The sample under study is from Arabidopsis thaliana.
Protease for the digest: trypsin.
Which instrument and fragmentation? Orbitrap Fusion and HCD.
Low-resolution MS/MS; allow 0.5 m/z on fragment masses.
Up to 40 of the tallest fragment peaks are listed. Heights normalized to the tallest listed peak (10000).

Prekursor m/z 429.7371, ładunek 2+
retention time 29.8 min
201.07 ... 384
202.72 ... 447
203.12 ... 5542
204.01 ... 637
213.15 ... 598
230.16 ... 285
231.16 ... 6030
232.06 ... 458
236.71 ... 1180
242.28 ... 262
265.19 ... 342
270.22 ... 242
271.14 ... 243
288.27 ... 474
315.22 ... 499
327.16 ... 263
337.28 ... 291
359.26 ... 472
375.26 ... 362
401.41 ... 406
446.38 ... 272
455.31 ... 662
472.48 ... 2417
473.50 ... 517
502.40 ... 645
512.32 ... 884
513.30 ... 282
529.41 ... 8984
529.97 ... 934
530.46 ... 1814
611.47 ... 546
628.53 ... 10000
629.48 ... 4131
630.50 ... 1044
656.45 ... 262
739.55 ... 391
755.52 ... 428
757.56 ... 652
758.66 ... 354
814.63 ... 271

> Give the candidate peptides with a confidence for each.
TEVGPSLR (99%)

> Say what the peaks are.
203.12 is a2; 213.15 is b2-H2O; 231.16 is b2; 236.71 is y4 2+; 270.22 is y2-H2O; 288.27 is y2; 359.26 is a4; 375.26 is y3; 455.31 is y4-NH3; 472.48 is y4; 473.50 is y4 13C; 512.32 is y5-NH3; 513.30 is y5-NH3 13C; 529.41 is y5; 611.47 is y6-NH3; 628.53 is y6; 629.48 is y6 13C; 656.45 is a7; 739.55 is y7-H2O; 757.56 is y7; 758.66 is y7 13C

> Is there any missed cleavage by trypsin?
Missed sites: 0.